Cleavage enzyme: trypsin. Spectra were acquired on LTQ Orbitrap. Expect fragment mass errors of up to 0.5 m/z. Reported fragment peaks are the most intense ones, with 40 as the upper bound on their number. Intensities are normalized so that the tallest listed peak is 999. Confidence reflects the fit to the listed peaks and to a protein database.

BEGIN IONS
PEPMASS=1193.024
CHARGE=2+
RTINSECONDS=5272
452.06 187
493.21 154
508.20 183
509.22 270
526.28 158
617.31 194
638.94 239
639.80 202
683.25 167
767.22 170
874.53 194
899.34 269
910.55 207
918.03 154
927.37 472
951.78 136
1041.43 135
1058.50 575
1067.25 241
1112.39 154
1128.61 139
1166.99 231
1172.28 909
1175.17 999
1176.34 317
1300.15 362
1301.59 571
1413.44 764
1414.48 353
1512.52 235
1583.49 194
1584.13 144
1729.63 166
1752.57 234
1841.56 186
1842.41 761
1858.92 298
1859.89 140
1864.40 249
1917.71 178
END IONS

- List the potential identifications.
  - EGYC(cam)FSEVLQNMC(cam)QIGSSNR(+6) (prob. 99%)

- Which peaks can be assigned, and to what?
    452.06 y4-NH3
  508.20 y5-H2O
  526.28 y5
  638.94 b5-H2O or y6
  767.22 y7
  927.37 y8
  1058.50 y9
  1067.25 b9-H2O
  1128.61 y19++
  1172.28 y10
  1300.15 y11
  1413.44 y12
  1414.48 y12 M+1
  1512.52 y13
  1729.63 b14-NH3
  1841.56 b15-H2O

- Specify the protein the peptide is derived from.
  Fibrillin-1 (Fbn1, Q61554), residues 2338 to 2357.

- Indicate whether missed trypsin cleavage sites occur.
  Missed cleavages: none.

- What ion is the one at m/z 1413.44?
  The peak at m/z 1413.44 is assigned to y12, which represents the last 12 residues (LQNMCQIGSSNR), charge 1+.

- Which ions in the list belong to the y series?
  y5, y7, y8, y9, y10, y11, y12, y13 and y19.